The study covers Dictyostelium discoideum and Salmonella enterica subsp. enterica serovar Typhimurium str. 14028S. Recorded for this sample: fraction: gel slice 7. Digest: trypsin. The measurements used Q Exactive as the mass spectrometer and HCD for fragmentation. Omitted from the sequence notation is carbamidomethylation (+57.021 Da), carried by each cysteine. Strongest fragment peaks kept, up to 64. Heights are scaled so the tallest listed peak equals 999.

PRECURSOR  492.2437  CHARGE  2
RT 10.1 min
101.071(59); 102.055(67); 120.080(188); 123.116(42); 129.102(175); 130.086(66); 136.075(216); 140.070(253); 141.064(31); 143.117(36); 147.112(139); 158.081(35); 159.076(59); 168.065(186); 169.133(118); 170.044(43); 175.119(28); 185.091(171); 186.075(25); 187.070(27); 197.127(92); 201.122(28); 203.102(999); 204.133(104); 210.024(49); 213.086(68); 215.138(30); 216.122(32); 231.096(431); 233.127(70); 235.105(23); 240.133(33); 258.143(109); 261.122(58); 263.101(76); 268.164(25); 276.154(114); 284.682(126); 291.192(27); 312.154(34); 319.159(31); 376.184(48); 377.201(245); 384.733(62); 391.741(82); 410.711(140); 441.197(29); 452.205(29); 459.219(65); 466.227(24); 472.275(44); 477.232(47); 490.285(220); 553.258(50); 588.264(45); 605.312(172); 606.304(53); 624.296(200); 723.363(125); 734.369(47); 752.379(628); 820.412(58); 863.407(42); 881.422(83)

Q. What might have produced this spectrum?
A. YPVASFDGK (prob. 99%)

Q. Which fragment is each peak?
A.
147.112 y1
204.133 y2
319.159 y3
466.227 y4
553.258 y5
624.296 y6
723.363 y7
820.412 y8
410.711 y8 2+
261.122 b2
129.102 y1-H2O
130.086 y1-NH3
233.127 a2
240.133 int VAS-H2O
258.143 int VAS
268.164 int PVA
120.080 immonium F
136.075 immonium Y
Looks chimeric with: TEFDLTEK [z=2] - b2 231.096, y2 276.154, y3 377.201, y4 490.285, y5 605.312, y6 752.379, y7 881.422